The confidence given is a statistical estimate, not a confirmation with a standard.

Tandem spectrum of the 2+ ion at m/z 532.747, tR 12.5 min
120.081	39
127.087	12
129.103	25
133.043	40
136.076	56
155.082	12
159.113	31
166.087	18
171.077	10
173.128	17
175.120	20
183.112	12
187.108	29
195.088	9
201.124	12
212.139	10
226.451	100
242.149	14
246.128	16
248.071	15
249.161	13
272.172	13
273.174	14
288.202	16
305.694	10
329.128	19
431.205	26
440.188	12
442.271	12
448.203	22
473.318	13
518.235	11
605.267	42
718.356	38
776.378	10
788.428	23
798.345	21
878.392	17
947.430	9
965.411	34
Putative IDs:
* VSC[Carbamidomethyl]ISSHGAF - 99%
Share of listed intensity explained: 39%
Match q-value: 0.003
Source protein: Laminin subunit alpha-5 (LAMA5, O15230)
Protein's organism: Homo sapiens
Neutral mass: 1063.479 Da
Order taken from the database: H7-A9
Interpreted peaks:
120.081	39 imm F
127.087	12 ?
129.103	25 ?
133.043	40 imm C(cam)
136.076	56 ?
155.082	12 ?
159.113	31 a2
166.087	18 y1
171.077	10 ?
173.128	17 ?
175.120	20 ?
183.112	12 ?
187.108	29 b2
195.088	9 ?
201.124	12 ?
212.139	10 ?
226.451	100 ?
242.149	14 ?
246.128	16 ?
248.071	15 ?
249.161	13 ?
272.172	13 ?
273.174	14 ?
288.202	16 ?
305.694	10 ?
329.128	19 b3-H2O
431.205	26 y4
440.188	12 ?
442.271	12 ?
448.203	22 ?
473.318	13 ?
518.235	11 y5
605.267	42 y6
718.356	38 y7
776.378	10 ?
788.428	23 ?
798.345	21 ?
878.392	17 y8
947.430	9 ?
965.411	34 y9

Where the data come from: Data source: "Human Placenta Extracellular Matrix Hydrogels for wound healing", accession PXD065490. The sample derives from Homo sapiens. The digestion used trypsin. These spectra were measured on Orbitrap Exploris 480.